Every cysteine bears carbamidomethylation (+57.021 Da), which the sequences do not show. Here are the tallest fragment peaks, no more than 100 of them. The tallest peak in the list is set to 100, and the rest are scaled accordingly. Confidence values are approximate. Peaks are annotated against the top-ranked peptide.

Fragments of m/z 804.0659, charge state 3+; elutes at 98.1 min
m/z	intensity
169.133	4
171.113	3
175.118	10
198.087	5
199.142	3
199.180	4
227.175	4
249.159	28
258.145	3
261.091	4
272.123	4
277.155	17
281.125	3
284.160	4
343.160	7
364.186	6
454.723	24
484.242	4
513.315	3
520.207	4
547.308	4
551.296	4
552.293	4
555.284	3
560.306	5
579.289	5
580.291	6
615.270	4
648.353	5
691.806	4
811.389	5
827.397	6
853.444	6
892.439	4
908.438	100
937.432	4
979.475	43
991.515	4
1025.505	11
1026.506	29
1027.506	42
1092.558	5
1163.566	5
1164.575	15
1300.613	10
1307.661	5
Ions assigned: 249.16 a2, 258.15 y2-18, 261.09 internal PM(diox), 277.16 b2, 284.16 internal SPV, 364.19 b3, 454.72 y8^2, 484.24 internal PVSAE, 520.21 internal PM(diox)TGT, 547.31 y5, 560.31 b5, 648.35 y6, 811.39 y7, 908.44 y8, 979.48 y9, 1092.56 y10, 1300.61 b14-18, 1307.66 y13
Match: YLSPVSAEGAQGGTIAPM(diox)TGTIEK
Reliability: uncertain, 40%
Observed mass: 2409.176 Da

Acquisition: Sample source (organism): Mus musculus. The proteins underwent trypsin digestion. Mass spectrometer: Q Exactive. Fragmentation method: HCD.